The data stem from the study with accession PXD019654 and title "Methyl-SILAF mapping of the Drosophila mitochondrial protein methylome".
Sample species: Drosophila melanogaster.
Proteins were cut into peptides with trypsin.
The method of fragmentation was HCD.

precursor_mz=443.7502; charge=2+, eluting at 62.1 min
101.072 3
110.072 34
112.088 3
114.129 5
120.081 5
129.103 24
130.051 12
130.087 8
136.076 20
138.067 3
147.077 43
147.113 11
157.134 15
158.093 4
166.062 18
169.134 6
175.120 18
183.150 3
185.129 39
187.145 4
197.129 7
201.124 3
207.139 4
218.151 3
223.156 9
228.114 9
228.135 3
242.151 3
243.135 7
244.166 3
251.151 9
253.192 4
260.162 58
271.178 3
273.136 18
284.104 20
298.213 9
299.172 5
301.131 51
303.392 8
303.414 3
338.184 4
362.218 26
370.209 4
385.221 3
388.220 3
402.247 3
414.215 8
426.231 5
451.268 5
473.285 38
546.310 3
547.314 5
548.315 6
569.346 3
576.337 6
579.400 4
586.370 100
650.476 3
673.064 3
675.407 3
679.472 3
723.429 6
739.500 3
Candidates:
1. YHLANIR (0.99)
Modifications: none
Formula: C40H63N13O10
Mass error: +4.2 ppm
Intensity explained: 55%
Bonds covered: 5 of 6
Neutral mass: 885.486 Da
Peaks accounted for: 175.120 [y1]; 402.247 [y3]; 473.285 [y4]; 586.370 [y5]; 723.429 [y6]; 362.218 [y6++]; 301.131 [b2]; 414.215 [b3]; 158.093 [y1-NH3]; 271.178 [y2-NH3]; 385.221 [y3-NH3]; 569.346 [y5-NH3]; 273.136 [a2]; 157.134 [internal LA-CO]; 185.129 [internal LA]; 223.156 [internal HL-CO]; 228.135 [internal NI]; 251.151 [internal HL]; 299.172 [internal LAN]; 110.072 [imm. H]; 112.088 [imm. R-NH3]; 136.076 [imm. Y]